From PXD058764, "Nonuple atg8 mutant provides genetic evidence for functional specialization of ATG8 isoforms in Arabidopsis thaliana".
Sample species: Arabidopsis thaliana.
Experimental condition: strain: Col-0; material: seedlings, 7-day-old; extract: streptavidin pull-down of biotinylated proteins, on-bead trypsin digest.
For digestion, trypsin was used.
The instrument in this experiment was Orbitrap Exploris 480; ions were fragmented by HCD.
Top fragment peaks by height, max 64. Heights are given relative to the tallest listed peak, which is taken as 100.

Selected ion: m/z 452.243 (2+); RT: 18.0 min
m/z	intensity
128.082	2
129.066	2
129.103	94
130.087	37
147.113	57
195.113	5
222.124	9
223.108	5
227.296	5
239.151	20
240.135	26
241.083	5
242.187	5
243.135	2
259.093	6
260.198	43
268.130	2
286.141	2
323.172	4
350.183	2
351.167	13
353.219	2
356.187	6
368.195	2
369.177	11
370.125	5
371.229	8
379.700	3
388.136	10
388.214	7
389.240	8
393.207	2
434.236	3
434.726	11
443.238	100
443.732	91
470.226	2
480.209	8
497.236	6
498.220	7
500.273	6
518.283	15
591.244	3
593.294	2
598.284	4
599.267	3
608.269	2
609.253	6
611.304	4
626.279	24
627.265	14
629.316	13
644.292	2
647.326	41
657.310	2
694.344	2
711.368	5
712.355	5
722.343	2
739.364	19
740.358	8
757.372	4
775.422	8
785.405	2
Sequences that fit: {"QKEEELK": 0.98}
Share of listed intensity explained: 84% | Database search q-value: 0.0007
Fragment annotation: y1-H2O (129.103), y1-NH3 (130.087), y1 (147.113), b2-H2O (239.151), b2-NH3 (240.135), internal EE-H2O (241.083), y2-H2O (242.187), internal EL (243.135), internal EE (259.093), y2 (260.198), b3-H2O (368.195), b3-NH3 (369.177), internal EEE-H2O (370.125), y3-H2O (371.229), y6-NH3^2 (379.700), internal EEE (388.136), y6^2 (388.214), y3 (389.240), prec-H2O^2 (443.238), prec-NH3^2 (443.732), b4-H2O (497.236), b4-NH3 (498.220), y4-H2O (500.273), y4 (518.283), b5-H2O (626.279), b5-NH3 (627.265), y5-H2O (629.316), b5 (644.292), y5 (647.326), b6-H2O (739.364), b6 (757.372), y6 (775.422)